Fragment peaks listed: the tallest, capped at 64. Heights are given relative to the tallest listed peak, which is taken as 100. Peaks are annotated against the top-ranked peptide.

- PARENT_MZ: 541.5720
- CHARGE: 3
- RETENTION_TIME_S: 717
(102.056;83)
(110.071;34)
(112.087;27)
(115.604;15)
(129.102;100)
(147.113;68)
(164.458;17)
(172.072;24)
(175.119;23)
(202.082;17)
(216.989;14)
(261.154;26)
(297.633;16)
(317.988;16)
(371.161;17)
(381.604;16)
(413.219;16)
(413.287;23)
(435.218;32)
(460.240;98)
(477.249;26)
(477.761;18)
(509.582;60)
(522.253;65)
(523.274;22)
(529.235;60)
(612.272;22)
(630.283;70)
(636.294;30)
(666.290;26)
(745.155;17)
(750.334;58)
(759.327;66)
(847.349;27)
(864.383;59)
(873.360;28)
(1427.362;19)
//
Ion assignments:
| m/z | ion |
|---|---|
| 102.056 | a(1) |
| 112.087 | imm. R-NH3 |
| 129.102 | y(1)-H2O |
| 147.113 | y(1) |
| 202.082 | int(NS) |
| 261.154 | y(2) |
| 371.161 | b(6)-H2O²⁺ |
| 435.218 | y(4) |
| 522.253 | y(5) |
| 529.235 | b(4) |
| 612.272 | b(5)-H2O |
| 630.283 | b(5) |
| 636.294 | y(6) |
| 750.334 | y(7) |
| 759.327 | b(6) |
| 847.349 | y(8)-NH3 |
| 864.383 | y(8) |
| 873.360 | b(7) |
Peptide: ERENTENNNSSSNK - firm, 99%
Mods: none | Theoretical neutral mass: 1621.6928 Da | Explained intensity: 63% | Cleavages seen: 9 of 13 | Protein match: Homeobox protein SIX1 (SIX1, Q15475) | Taxon: Homo sapiens | Measured neutral mass: 1621.694 Da | Order not shown by the fragments: E1-N4

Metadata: Source species: Homo sapiens. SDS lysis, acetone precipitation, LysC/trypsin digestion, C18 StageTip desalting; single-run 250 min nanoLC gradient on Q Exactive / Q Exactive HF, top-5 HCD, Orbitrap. The sample: material: cell line; strain: TOV112D. The digestion used trypsin. Frag. method: HCD.